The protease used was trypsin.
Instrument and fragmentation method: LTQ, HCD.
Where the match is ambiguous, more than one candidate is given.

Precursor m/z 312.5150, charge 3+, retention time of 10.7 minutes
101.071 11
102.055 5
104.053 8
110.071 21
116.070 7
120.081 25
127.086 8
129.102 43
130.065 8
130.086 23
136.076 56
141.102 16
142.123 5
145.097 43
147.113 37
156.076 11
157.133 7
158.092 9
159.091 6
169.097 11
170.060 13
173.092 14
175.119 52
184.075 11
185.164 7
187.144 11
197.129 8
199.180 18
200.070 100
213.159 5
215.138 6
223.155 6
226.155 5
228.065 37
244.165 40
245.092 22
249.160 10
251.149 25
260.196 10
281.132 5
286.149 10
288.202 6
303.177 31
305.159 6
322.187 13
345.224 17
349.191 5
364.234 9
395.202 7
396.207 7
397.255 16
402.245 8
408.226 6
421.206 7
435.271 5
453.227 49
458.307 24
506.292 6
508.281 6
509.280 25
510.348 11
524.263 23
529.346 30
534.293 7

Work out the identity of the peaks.
101.071 is Q immonium, 102.055 is E immonium, 136.076 is Y immonium, 158.092 is y1-NH3, 175.119 is y1, 286.149 is y2-NH3, 303.177 is y2, 402.245 is y3, 421.206 is b3, 534.293 is b4

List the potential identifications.
KYELVQR
Est. probability: 0.90

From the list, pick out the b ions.
b3 and b4.

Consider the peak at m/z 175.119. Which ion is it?
m/z 175.119, ion y1, the last residue (R), charge 1+.